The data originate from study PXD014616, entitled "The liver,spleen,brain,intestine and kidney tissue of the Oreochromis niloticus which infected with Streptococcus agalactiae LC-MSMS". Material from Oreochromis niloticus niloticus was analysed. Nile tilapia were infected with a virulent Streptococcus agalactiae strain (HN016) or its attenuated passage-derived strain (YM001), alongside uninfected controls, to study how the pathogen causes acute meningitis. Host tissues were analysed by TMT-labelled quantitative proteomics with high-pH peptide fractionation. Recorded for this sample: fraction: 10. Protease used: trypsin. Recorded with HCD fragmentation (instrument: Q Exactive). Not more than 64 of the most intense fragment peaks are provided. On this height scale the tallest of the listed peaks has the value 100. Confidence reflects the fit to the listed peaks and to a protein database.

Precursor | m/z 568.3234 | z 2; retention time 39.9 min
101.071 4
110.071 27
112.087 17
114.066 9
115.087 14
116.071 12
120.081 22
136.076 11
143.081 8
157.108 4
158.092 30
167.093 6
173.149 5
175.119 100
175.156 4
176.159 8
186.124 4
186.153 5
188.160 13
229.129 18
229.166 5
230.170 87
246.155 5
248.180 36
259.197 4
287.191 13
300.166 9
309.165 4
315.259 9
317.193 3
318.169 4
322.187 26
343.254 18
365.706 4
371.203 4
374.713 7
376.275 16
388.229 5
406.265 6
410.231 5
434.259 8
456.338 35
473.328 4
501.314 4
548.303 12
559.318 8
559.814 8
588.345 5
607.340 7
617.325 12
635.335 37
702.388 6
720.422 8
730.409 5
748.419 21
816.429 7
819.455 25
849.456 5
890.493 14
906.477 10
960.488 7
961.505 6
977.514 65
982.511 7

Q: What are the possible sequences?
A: [TMT6plex]-GFNSLAAAR (very high, 99%)

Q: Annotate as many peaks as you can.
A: y1 (175.119), y2 (246.155), y3 (317.193), y4 (388.229), y5 (501.314), y6 (588.345), y7 (702.388), y8 (849.456), b1 (287.191), b2 (434.259), b3 (548.303), b4 (635.335), b5 (748.419), b6 (819.455), b7 (890.493), y1-H2O (157.108), y1-NH3 (158.092), y2-NH3 (229.129), y3-NH3 (300.166), y4-NH3 (371.203), b4-H2O (617.325), b5-H2O (730.409), a1 (259.197), a2 (406.265), a4 (607.340), a5 (720.422), p-H2O++ (559.318), p-NH3++ (559.814), internal AA-CO (115.087), internal AA (143.081), Imm-R-NH3 (112.087), Imm-F (120.081), whole tag (230.170)

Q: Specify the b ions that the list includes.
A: b1, b2, b3, b4, b5, b6 and b7.